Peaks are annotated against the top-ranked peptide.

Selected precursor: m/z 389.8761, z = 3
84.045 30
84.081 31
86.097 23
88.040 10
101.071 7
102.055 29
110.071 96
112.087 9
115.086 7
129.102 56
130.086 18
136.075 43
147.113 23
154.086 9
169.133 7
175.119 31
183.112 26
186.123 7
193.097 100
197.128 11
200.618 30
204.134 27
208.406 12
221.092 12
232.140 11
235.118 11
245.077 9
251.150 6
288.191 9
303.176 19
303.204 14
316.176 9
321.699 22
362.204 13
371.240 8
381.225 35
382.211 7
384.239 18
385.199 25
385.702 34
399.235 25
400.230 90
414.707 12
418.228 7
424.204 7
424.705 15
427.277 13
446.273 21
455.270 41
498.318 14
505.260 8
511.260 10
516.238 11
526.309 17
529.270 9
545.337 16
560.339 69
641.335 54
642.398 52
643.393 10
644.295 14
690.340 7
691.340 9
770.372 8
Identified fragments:
ion	m/z
y1+ +K	147.11
y2+ +G	204.13
y3+ +V	303.20
y4+ +D	418.23
y5+ +S	505.26
y7+ +GQ	690.34
b10++	511.26
y1-H2O+	129.10
y1-NH3+	130.09
y2-H2O+	186.12
b8-H2O++	424.20
a1+	101.07
immonium Q-NH3	84.05
immonium K-NH3	84.08
immonium L/I	86.10
immonium D	88.04
immonium H	110.07
What it could be:
1. QVIHGQSDVGK - confident, 99%
Calculated mass: 1166.6044 Da
Share of listed intensity explained: 26%
Source protein: Probable adenylyltransferase/sulfurtransferase MoeZ (RAM_05685, A0A9R0U6I5)
Species: Amycolatopsis mediterranei
Residues the ladder does not order: Q1-H4, G5-Q6
Likely co-fragmented peptide: RAGVAADEPAGR/3 at m/z 390.54, with y1+ 175.12, y2+ 232.14, y3+ 303.18, y4+ 400.23, b5+ 455.27, b6+ 526.31, y5+ 529.27, b7+ 641.34, y6+ 644.30

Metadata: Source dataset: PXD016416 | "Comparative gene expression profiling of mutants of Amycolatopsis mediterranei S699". The analysed material came from Amycolatopsis mediterranei S699. Sample details: material: cells. Proteolysis: trypsin. Note that the instrument was Q Exactive.